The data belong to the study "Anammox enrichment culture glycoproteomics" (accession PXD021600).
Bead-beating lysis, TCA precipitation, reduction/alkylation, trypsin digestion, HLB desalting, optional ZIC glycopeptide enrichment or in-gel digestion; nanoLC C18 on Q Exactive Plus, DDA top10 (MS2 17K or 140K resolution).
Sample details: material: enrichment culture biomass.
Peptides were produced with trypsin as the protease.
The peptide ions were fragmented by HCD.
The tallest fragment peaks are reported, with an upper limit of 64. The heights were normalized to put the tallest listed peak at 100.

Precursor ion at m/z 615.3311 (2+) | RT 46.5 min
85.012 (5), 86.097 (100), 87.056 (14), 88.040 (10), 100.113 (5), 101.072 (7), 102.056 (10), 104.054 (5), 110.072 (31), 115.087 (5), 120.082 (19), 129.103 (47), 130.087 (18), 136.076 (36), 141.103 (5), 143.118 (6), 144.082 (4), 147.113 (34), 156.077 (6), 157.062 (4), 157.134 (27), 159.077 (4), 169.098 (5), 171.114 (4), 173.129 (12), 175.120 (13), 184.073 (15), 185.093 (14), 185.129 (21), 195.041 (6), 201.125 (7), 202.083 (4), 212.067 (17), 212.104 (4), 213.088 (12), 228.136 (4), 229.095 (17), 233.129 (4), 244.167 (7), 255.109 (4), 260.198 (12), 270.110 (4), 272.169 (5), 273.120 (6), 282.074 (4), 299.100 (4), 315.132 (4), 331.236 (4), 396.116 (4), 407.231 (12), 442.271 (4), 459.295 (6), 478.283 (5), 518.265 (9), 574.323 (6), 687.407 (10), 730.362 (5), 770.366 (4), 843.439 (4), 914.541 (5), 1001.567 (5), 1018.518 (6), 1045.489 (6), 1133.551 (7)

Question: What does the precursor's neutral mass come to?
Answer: 1228.648 Da, which is the difference m/z − 1.00728 multiplied by 2.

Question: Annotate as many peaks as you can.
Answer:
147.113,y1 +K
260.198,y2 +I
331.236,y3 +A
459.295,y4 +Q
574.323,y5 +D
687.407,y6 +L
914.541,y9 +GGL
1001.567,y10 +S
229.095,b2 +NN
129.103,y1-H2O
130.087,y1-NH3
442.271,y4-NH3
212.067,b2-NH3
299.100,b3-NH3
87.056,a1
184.073,int SGG-H2O
202.083,int SGG
228.136,int GGL
315.132,int DQA
86.097,Imm-L/I
88.040,Imm-D
101.072,Imm-Q

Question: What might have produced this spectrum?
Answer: NNSGGLLDQAIK (almost certain)

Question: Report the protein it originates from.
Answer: Putative C-terminal processing peptidase (KsCSTR_16960, Q1Q204, Kuenenia stuttgartiensis), residues 324 to 335 (shared; other genes: 1).

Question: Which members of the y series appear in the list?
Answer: y1, y2, y3, y4, y5, y6, y9 and y10.

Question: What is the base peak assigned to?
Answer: Ion: Imm-L/I. m/z: 86.097. Corresponds to the immonium ion of leucine or isoleucine.

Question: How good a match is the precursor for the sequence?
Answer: Against the calculated m/z of 615.3279, the error is +5.3 ppm.